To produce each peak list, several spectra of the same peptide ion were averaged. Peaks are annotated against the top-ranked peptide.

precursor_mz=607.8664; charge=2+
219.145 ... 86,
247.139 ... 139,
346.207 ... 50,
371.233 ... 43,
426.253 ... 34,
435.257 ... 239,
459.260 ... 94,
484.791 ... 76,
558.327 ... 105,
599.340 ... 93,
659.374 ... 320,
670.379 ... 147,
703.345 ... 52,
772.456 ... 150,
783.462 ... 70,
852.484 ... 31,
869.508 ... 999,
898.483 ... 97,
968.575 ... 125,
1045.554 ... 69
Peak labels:
y(5) 459.260
y(6) +V 558.327
y(7) +T 659.374
y(8) +L 772.456
y(9) +P 869.508
y(9)^2 435.257
y(10) +V 968.575
y(10)^2 484.791
b(2) +VF 247.139
b(3) +V 346.207
y(9)-H2O^2 426.253
b(9)-H2O 852.484
a(2) 219.145
prec-NH3^2 599.340
Hits:
1. VFVPLTVGGGIR, probability 99%
Theoretical neutral mass: 1213.7183 Da; Matched intensity: 84%; Bond coverage: 6 of 11

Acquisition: Sample species: Zea mays. Ion dissociation was performed by CID.